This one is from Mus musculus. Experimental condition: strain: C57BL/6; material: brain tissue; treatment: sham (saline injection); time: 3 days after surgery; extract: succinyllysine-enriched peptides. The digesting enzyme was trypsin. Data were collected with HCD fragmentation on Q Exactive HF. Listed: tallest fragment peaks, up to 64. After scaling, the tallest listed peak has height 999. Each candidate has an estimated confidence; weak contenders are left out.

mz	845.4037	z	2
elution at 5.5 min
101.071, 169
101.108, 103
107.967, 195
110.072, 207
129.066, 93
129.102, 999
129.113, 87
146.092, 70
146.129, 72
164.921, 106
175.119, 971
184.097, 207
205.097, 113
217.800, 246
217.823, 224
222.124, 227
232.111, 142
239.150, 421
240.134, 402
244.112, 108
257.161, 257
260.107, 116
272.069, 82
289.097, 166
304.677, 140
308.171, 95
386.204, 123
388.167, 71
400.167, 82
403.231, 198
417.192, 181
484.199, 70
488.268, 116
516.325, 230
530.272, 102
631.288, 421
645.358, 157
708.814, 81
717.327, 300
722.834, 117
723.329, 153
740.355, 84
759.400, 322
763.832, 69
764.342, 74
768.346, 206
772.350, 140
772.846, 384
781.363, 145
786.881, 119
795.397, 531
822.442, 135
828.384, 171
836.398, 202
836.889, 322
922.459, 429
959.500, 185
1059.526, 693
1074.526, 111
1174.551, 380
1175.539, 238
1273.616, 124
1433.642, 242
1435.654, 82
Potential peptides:
  KQC[+57.0215]VDHYNEIK[+100.0160]R, near certain, 99%
PTMs: carbamidomethylation on C3 and succinylation on K11 | Monoisotopic mass: 1688.7941 Da | Precursor error: -0.7 ppm | Intensity explained: 60% | Bonds covered: 10 of 11 | Observed mass: 1688.793 Da
Annotated peaks: 175.119 y(1); 1059.526 y(7); 922.459 y(6); 239.150 b(2)-18; 631.288 b(5); 240.134 b(2)-17; 772.846 y(11)-17(2+); 1174.551 y(8); 759.400 y(5); 836.889 prec-17(2+); 717.327 y(10)(2+); 257.161 b(2); 1433.642 y(10); 110.072 imm(H); 768.346 b(6); 836.398 prec-18(2+); 403.231 y(2); 417.192 b(3); 101.071 imm(Q); 289.097 QC[+57.0215] internal; 645.358 y(4); 781.363 y(11)(2+); 232.111 C[+57.0215]V-28 internal; 772.350 y(11)-18(2+); 1273.616 y(9); 386.204 y(2)-17; 260.107 C[+57.0215]V internal; 101.108 a(1); 129.113 imm(R); 740.355 a(6); 400.167 b(3)-17; 708.814 y(10)-17(2+); 388.167 QC[+57.0215]V internal